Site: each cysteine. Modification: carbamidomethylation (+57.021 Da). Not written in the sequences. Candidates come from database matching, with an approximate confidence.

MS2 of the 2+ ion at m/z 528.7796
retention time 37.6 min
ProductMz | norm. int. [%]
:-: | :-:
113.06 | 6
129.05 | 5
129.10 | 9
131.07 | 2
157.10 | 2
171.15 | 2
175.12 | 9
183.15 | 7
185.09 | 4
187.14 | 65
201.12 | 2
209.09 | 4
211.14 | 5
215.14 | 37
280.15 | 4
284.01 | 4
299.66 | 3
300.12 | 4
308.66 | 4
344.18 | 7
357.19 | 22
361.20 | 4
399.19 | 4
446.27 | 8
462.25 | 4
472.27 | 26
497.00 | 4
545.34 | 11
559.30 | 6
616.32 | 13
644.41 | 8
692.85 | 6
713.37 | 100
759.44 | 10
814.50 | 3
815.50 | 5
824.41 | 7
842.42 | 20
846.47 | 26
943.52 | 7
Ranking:
- TLEPGPTWR - very high
PTMs: none
Bonds covered: 7 of 8
Protein match: Transmembrane protein 184B (TMEM184B, Q9Y519)
Species: Homo sapiens
Stretches of unproven order: T1-L2
Ion assignments: y1 at 175.12; y2 at 361.20; y3 at 462.25; y4 at 559.30; y4²⁺ at 280.15; y5 at 616.32; y5²⁺ at 308.66; y6 at 713.37; y6²⁺ at 357.19; y7 at 842.42; b2 at 215.14; b3 at 344.18; y5-H2O²⁺ at 299.66; y7-H2O at 824.41; a2 at 187.14

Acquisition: The sample under study is from Homo sapiens. Fragmentation used: HCD.